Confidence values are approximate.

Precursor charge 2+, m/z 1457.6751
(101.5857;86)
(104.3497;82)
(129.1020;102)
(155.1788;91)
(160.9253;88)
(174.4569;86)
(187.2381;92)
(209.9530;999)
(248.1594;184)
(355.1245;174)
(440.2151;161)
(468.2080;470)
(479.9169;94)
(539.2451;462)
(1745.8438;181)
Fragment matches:
248.16  y2 +TK
1745.84  y16
355.12  b4
468.21  b5 +L
539.25  b6 +A
129.10  y1-H2O
440.22  a5
ID: (-17.03)-QADGLALSGDEEPEETASADVERDVVTK
Probability: 0.60
Alternatives: none

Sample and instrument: The sample under study is from Bacillus subtilis subsp. subtilis str. 168. Sample conditions: strain: 168. Protease for the digest: trypsin. Data were collected on Q Exactive.